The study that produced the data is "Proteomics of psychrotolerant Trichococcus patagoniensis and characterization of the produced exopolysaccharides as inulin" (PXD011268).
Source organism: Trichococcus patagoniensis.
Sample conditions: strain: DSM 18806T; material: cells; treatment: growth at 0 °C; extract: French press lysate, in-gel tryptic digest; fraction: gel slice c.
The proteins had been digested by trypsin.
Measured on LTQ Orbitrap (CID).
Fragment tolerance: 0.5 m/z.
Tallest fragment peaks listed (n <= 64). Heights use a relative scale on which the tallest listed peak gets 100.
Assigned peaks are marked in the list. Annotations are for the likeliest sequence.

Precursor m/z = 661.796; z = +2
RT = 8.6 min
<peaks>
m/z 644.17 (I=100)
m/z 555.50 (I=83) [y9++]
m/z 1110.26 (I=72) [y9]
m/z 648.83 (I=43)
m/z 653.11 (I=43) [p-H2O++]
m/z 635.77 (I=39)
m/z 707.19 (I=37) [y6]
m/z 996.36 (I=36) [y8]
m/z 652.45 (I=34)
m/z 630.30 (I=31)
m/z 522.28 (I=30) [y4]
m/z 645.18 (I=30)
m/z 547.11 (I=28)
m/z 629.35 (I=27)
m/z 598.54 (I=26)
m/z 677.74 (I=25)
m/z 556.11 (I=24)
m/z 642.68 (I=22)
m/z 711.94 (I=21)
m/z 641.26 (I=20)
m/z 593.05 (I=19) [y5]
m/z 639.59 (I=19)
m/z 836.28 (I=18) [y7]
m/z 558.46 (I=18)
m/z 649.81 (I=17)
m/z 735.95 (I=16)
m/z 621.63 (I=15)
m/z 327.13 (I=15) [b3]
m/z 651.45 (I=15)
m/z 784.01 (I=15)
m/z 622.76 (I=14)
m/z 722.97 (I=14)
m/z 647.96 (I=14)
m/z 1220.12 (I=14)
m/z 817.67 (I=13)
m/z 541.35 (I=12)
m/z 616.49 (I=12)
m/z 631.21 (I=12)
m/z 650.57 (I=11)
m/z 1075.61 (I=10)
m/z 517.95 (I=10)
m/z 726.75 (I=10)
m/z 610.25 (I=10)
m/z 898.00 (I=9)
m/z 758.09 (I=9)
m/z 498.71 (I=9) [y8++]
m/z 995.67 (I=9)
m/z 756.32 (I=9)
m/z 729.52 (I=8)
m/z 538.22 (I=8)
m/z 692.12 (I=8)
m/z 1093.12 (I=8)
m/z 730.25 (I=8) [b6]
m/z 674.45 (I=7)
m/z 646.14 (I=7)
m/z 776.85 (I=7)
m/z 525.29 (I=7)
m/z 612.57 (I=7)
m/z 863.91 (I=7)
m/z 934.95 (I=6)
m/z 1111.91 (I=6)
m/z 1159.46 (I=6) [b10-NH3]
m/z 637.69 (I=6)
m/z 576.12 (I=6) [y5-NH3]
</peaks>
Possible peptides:
1. LVNC[+57.0215]ENANM[+15.9949]NK, probability 99%
Modifications: carbamidomethylation on C4 and oxidation on M9 | Molecular formula: C51H87N17O20S2 | Protein: Probable cell division protein WhiA (whiA, A0A2T5IMF3) | Organism: Trichococcus patagoniensis | Observed mass: 1321.577 Da